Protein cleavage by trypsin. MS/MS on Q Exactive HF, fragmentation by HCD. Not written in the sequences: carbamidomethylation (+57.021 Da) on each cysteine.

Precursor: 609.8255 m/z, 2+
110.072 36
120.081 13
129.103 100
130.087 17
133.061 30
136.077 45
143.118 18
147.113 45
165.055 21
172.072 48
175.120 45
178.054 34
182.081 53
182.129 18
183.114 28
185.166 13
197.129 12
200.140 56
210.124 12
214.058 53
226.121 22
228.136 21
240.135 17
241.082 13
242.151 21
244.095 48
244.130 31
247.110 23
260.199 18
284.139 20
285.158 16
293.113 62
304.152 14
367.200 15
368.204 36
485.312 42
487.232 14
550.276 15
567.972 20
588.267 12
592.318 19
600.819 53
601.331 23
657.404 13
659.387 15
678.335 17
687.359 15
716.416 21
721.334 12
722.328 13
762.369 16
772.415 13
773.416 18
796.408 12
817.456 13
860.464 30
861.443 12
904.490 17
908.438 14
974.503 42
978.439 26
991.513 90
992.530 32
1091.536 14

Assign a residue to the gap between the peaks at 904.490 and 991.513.
The gap amounts to 87.023; the matching residue is serine (S) at residue mass 87.032.

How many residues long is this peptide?
Peptide length = 12 residues.

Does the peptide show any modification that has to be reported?
No, none.

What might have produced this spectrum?
QVSSTGNAVTVR [very strong]

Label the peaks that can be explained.
mz,ion
175.120,y1
200.140,a2
210.124,b2-H2O
228.136,b2
285.158,int NAV
600.819,precursor-H2O^2
659.387,y6
716.416,y7
817.456,y8
904.490,y9
974.503,y10-NH3
991.513,y10

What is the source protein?
Cubilin (cubn, A0A8M9PME6), residues 1488 to 1499.